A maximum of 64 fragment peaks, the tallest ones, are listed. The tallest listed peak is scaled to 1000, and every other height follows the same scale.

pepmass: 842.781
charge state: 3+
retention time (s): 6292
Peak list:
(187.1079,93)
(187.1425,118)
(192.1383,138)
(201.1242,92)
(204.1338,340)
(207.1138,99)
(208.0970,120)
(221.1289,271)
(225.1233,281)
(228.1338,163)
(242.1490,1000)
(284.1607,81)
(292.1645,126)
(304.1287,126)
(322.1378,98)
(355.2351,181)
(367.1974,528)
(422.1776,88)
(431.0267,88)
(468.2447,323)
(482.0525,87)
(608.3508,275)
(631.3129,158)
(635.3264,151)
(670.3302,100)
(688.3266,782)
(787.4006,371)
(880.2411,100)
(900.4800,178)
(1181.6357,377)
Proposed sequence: IQLFSFYKDVVQSALVGYTYGK
Probability correct: 0.90
Elemental formula: C121H180N26O33 | Share of listed intensity explained: 68% | Order not fixed by the main ion series: I1-Q2, F4-A14, G21-K22
Assignments: 242.1490 [b2]; 688.3266 [y6]; 367.1974 [y3]; 787.4006 [y7]; 204.1338 [y2]; 468.2447 [y4]; 225.1233 [b2-NH3]; 355.2351 [b3]; 900.4800 [y8]; 228.1338 [internal-VQ]; 631.3129 [y5]; 304.1287 [internal-GYT-H2O]; 292.1645 [internal-YK]; 322.1378 [internal-GYT]; 187.1079 [y2-NH3]

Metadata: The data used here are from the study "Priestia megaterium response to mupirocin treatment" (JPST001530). The origin of the sample is Priestia megaterium NBRC 15308 = ATCC 14581. Sample details: strain: NBRC 15308 (ATCC 14581). Digestion was done with trypsin. Mass spectrometer used: Q Exactive.